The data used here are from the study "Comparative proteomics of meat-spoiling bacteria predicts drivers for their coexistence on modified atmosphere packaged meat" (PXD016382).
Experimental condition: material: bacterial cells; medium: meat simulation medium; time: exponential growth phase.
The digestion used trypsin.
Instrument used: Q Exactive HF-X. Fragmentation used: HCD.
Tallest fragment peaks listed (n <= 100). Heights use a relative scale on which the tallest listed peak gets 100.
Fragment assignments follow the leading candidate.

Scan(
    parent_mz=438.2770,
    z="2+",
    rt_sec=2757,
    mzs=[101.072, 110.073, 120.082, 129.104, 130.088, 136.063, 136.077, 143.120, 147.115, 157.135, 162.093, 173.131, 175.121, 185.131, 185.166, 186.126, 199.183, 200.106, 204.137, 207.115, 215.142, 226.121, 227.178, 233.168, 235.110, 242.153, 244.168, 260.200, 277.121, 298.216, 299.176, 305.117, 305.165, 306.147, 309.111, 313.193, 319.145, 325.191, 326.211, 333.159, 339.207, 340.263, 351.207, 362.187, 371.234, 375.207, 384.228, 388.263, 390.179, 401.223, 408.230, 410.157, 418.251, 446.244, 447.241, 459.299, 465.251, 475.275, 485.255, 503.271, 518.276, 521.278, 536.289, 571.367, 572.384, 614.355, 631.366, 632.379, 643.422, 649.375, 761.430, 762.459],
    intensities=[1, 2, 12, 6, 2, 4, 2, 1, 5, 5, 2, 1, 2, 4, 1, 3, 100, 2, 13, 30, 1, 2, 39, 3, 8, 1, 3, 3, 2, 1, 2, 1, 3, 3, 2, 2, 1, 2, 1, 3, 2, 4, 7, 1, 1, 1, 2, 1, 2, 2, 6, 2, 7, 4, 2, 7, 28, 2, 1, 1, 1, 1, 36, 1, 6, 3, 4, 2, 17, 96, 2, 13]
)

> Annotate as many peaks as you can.
147.115 y1 +K; 204.137 y2 +G; 351.207 y3 +F; 408.230 y4 +G; 465.251 y5 +G; 536.289 y6 +A; 649.375 y7 +L; 325.191 y7(2+); 762.459 y8 +I; 227.178 b2 +II; 340.263 b3 +L; 129.104 y1-18; 130.088 y1-17; 186.126 y2-18; 199.183 a2; 157.135 int LA-28; 185.131 int LA; 242.153 int LAG; 298.216 int ILA; 299.176 int LAGG; 319.145 int GGFG; 333.159 int AGGF; 120.082 imm(F)

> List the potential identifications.
* IILAGGFGK (prob. 99%)
Another precursor seems to contribute: SFAIAQLK (2+), giving 235.110 b2; 260.200 y2; 306.147 b3; 388.263 y3; 459.299 y4; 572.384 y5; 643.422 y6